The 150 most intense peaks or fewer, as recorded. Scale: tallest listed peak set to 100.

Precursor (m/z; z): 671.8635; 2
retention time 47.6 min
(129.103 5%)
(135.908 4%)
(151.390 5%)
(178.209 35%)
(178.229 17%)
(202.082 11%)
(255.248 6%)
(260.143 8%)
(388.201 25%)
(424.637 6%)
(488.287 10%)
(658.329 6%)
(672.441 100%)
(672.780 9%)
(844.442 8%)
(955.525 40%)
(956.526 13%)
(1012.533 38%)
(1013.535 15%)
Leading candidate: MKQPPATTPPFK
Match probability: 0.90
Mods: none; Elemental formula: C62H99N15O16S; Precursor mass error: +0.7 ppm; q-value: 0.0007; Protein: E3 ubiquitin-protein ligase RNF213 (RNF213, Q63HN8); Protein's organism: Homo sapiens; Order taken from the database: M1-K2, P4-T8, P9-K12
Fragment matches: 129.103 (y1-H2O); 260.143 (b2); 388.201 (b3); 488.287 (y4); 955.525 (y9); 956.526 (y9+i)

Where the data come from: Organism(s): Homo sapiens. Conditions of this sample: strain: HEK293T; material: cells; genotype: mysterin RZ finger mutant (H4509A) overexpression; extract: K-ε-GG ubiquitin remnant peptide enrichment. Digestion of the proteins employed trypsin. Recorded with HCD fragmentation (instrument: Orbitrap Fusion Lumos).